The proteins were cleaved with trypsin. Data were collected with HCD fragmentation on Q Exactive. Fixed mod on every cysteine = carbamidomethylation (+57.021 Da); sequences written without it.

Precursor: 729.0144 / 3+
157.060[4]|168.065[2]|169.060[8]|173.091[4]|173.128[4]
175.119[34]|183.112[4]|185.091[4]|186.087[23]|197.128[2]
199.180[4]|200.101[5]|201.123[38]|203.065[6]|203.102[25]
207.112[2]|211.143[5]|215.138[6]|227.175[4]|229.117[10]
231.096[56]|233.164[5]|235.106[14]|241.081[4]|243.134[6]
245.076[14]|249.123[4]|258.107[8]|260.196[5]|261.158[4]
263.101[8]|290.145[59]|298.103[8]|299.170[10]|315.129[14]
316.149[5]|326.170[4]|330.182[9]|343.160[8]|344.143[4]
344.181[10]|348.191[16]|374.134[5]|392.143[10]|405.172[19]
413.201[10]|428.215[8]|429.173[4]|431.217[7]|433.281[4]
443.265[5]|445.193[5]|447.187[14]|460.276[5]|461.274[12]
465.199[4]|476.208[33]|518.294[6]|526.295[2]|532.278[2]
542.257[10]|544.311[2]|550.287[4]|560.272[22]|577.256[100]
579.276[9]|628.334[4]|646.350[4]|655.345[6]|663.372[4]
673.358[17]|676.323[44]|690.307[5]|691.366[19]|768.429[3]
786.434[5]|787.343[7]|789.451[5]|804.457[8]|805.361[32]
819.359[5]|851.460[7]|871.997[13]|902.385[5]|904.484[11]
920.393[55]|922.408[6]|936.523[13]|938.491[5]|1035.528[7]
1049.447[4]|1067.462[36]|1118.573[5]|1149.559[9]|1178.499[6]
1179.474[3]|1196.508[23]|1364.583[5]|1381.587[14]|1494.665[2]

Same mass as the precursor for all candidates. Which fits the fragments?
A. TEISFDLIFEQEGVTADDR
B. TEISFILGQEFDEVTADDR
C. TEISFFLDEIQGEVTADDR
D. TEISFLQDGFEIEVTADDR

Answer: B, TEISFILGQEFDEVTADDR. Matched b and y ions by option: 9 for A, 18 for B, 10 for C and 12 for D.

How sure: 0.99
Peak labels:
175.12 y1
290.15 y2
405.17 y3
476.21 y4
577.26 y5
676.32 y6
805.36 y7
920.39 y8
1067.46 y9
1196.51 y10
1381.59 y12
1494.67 y13
231.10 b2
344.18 b3
431.22 b4
691.37 b6
804.46 b7
1118.57 b10
902.39 y8-18
1049.45 y9-18
1178.50 y10-18
1179.47 y10-17
326.17 b3-18
413.20 b4-18
560.27 b5-18
673.36 b6-18
786.43 b7-18
203.10 a2
663.37 a6
173.09 TA internal
173.13 IS-28 internal
183.11 IS-18 internal
186.09 GQ internal
199.18 IL-28 internal
201.12 IS internal
207.11 SF-28 internal
215.14 EI-28 internal
227.18 IL internal
229.12 EV internal
233.16 FI-28 internal
235.11 SF internal
243.13 EI internal
245.08 DE internal
258.11 QE internal
261.16 FI internal
263.10 FD internal
299.17 LGQ internal
315.13 GQE internal
330.18 ISF-18 internal
344.14 DEV internal
348.19 ISF internal
374.13 EFD-18 internal
392.14 EFD internal
428.22 LGQE internal
445.19 DEVT internal
461.27 ISFI internal